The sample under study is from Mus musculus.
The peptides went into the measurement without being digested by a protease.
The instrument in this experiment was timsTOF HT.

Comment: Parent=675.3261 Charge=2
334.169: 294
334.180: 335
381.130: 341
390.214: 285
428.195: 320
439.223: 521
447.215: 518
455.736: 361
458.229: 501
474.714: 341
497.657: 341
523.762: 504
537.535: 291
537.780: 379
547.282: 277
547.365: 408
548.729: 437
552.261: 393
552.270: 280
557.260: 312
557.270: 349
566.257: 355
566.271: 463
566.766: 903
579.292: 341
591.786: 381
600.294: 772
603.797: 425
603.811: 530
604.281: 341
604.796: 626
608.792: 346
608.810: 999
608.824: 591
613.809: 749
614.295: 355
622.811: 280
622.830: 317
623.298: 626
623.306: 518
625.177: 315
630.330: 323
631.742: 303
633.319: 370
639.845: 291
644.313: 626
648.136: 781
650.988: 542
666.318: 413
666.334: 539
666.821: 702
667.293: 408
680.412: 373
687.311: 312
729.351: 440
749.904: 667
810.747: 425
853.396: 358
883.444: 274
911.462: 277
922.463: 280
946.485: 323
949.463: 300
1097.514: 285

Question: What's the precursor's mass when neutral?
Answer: Multiplying (m/z − 1.00728) by 2 gives a neutral mass of 1348.638 Da.

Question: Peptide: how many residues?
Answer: 12 residues.

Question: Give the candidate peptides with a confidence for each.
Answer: [Acetyl]-THFNKGPSYGLS
Conf.: 99%

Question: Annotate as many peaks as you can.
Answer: 334.180 int. YGL | 390.214 int. FNK | 428.195 b3 | 439.223 y4 | 447.215 b8-H2O++ | 557.260 b10-H2O++ | 566.271 b10++ | 603.797 y11++ | 613.809 b11-H2O++ | 614.295 b11-NH3++ | 622.811 b11++ | 623.306 y6 | 666.318 prec-H2O++ | 666.821 prec-NH3++ | 922.463 y9

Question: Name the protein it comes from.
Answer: Calponin-3 (Cnn3, Q9DAW9), residues 2 to 13.

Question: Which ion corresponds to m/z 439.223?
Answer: What appears at m/z 439.223 is y4, namely the last 4 residues (YGLS), charge 1+.

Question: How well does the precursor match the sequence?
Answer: That is an error of -2.6 ppm, since the calculated m/z is 675.3279.